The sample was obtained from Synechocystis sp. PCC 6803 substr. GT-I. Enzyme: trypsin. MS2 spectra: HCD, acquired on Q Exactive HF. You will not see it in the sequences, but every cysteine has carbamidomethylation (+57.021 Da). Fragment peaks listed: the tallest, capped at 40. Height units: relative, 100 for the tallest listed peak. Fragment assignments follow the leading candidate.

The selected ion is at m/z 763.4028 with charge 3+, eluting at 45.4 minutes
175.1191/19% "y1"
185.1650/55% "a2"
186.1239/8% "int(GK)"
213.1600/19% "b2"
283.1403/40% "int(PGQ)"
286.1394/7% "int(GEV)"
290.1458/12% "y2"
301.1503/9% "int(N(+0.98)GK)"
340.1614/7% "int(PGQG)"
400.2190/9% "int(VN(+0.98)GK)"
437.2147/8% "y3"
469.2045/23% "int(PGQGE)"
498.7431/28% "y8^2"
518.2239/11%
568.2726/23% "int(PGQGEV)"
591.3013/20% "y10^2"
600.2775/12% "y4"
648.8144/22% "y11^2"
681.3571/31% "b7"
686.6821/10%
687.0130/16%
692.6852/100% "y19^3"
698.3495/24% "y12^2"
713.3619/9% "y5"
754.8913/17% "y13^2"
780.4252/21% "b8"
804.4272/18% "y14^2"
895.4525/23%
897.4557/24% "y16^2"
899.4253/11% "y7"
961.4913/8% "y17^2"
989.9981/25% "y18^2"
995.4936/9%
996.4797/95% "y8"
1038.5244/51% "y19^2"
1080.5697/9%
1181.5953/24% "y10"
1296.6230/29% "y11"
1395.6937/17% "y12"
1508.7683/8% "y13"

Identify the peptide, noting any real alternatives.
LVPGQGEVIVN(+0.98)GKPGEIYFN(+0.98)R - high